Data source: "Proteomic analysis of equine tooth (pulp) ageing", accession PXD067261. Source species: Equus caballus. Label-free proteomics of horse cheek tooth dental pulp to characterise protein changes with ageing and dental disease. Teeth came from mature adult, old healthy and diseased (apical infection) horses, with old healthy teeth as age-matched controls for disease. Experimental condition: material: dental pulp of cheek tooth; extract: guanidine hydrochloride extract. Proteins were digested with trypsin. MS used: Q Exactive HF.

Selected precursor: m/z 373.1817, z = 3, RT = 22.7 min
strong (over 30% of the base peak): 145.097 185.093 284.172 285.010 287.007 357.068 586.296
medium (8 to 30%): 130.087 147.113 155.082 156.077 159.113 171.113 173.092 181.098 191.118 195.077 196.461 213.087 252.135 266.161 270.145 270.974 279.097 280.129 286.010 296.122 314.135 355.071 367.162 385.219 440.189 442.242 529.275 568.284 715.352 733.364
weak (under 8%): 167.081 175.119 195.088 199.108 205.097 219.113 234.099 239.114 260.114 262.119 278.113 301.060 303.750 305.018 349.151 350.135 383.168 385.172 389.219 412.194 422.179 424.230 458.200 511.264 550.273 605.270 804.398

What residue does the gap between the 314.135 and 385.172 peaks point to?
The residue matching the gap of 71.037 is alanine (A), residue mass 71.037.

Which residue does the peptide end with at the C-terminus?
Residue: lysine (K).

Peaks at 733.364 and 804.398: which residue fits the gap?
The residue matching the gap of 71.034 is alanine (A), residue mass 71.037.

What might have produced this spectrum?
{"DPTAFGSGTHK": "secure"}

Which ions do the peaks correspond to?
130.087 = y1-NH3, 147.113 = y1, 185.093 = a2, 195.077 = b2-H2O, 213.087 = b2, 252.135 = internal PTA-H2O, 266.161 = y2-H2O, 270.145 = internal PTA, 284.172 = y2, 296.122 = b3-H2O, 314.135 = b3, 349.151 = internal FGSG, 367.162 = b4-H2O, 383.168 = internal SGTH, 385.172 = b4, 385.219 = y3, 424.230 = y4-H2O, 442.242 = y4, 511.264 = y5-H2O, 529.275 = y5, 568.284 = y6-H2O, 586.296 = y6, 715.352 = y7-H2O, 733.364 = y7, 804.398 = y8

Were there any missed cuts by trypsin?
No site was missed.

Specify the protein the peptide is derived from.
Hyaluronan and proteoglycan link protein 1 (HAPLN1, Q28381), residues 66 to 76.